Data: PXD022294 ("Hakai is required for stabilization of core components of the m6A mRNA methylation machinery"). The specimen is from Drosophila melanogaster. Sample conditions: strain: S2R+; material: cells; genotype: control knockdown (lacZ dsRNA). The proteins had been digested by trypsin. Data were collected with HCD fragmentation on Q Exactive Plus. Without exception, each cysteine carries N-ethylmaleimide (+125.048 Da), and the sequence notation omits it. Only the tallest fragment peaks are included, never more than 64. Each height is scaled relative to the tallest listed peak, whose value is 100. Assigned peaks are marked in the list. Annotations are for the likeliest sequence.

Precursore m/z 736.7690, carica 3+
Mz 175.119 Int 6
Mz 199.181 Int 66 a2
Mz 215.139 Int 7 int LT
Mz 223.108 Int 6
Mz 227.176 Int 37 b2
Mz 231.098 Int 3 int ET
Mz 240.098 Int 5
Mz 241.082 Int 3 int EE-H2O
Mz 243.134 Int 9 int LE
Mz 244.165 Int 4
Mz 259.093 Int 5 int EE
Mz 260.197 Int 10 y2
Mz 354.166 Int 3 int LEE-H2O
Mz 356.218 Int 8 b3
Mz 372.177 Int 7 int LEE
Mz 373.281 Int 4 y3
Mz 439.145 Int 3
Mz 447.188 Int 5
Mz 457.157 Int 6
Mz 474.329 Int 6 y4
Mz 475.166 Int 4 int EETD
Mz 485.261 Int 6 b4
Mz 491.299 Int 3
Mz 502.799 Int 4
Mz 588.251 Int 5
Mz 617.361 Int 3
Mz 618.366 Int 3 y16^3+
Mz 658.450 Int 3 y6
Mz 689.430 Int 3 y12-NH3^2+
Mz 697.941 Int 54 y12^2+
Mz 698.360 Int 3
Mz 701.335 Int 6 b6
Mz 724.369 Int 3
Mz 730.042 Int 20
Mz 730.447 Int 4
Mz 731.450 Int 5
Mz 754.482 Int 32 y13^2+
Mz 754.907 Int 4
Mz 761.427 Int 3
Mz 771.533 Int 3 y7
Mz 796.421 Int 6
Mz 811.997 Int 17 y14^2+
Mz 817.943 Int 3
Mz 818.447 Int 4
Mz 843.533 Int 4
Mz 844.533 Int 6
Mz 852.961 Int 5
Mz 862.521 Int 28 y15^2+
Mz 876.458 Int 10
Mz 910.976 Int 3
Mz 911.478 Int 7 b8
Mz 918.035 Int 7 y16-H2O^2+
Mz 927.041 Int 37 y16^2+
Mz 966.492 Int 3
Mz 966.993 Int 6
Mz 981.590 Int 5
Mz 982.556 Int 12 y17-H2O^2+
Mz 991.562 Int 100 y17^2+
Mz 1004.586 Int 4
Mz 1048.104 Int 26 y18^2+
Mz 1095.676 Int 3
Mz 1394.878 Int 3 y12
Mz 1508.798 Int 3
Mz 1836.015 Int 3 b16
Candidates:
* ILEETDIPERLQLALTLLK (prob. 99%)
Modifications: none
Monoisotopic mass: 2207.2777 Da
Error: +3.4 ppm
Cleavages seen: 13 of 18
Protein match: Lon protease homolog, mitochondrial (Lon, Q7KUT2)
Residues: 390-408
Observed mass: 2207.285 Da